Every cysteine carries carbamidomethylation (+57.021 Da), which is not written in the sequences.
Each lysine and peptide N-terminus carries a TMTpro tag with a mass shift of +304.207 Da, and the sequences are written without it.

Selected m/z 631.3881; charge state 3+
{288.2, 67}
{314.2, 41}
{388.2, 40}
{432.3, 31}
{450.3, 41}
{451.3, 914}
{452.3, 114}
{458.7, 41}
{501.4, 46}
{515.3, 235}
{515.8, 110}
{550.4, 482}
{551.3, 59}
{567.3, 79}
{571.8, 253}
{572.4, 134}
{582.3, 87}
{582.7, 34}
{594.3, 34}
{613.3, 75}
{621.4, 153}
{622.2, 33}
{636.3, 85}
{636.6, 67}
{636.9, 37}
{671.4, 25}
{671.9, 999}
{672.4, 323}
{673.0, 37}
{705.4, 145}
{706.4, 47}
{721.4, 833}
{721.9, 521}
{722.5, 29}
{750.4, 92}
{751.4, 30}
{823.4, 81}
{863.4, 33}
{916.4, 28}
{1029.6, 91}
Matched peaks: y1 +K (451.3); y2 +V (550.4); y3 +A (621.4); y4 +E (750.4); y5 +L (863.4); y5++ (432.3); y8++ +PNI (594.3); b3 +TLW (705.4); b5 +PN (916.4); b5++ (458.7); b6 +I (1029.6); b6++ (515.3); b7++ +L (571.8); b8++ +E (636.3); b9++ +A (671.9); b10++ +V (721.4); b2-H2O (501.4); y1 isotope (452.3); y2 isotope (551.3); b3 isotope (706.4); y4 isotope (751.4)
Sequence: TLWPNILEAVK
Probability correct: 0.99
Precursor mass error: -0.2 ppm | Matched intensity: 72% | Backbone bonds with an ion: 7 of 10 | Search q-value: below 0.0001 | Protein match: DNA polymerase III subunit gamma/tau (dnaX, A0A291QBS3) | Position in protein: 589-599 | Protein's organism: Streptomyces formicae | Measured neutral mass: 1891.142 Da | Stretches of unproven order: T1-W3, P4-N5

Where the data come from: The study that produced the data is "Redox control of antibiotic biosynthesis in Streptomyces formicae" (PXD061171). Source species: Streptomyces formicae. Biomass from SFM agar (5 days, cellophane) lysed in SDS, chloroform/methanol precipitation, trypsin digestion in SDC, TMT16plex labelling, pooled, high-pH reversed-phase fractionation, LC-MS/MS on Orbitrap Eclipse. The sample: material: whole-cell biomass; medium: SFM agar; time: 5 days growth. Protein cleavage by trypsin. Spectra were acquired by CID fragmentation; the instrument was Orbitrap Eclipse. Fragments were measured at unit resolution, so match them within 0.5 m/z.